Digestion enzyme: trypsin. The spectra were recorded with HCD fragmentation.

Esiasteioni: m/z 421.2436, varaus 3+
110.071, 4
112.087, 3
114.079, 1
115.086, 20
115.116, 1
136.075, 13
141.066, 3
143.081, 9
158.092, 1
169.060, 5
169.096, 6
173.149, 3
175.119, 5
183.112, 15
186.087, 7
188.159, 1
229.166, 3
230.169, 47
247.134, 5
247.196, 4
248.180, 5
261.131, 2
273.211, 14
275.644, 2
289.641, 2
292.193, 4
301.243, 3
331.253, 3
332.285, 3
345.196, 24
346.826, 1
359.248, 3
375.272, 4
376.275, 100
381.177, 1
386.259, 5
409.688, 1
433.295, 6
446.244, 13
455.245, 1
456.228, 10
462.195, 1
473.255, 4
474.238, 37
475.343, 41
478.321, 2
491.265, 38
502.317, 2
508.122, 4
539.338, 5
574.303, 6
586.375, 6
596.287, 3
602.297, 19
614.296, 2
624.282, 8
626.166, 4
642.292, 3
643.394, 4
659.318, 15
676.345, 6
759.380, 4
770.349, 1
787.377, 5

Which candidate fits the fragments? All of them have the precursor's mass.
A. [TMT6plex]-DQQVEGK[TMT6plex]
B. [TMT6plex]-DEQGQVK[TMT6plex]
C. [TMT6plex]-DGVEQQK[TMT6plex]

B

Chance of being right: 99%
Marked peaks: internal QG-CO = 158.092; internal QG = 186.087; whole tag = 230.169; b1 = 345.196; y1-NH3 = 359.248; y1 = 376.275; a2 = 446.244; b2-H2O = 456.228; b2 = 474.238; y2 = 475.343; a3 = 574.303; y3-NH3 = 586.375; b3 = 602.297; b4-NH3 = 642.292; y4-NH3 = 643.394; b4 = 659.318; a5 = 759.380; b5-NH3 = 770.349; b5 = 787.377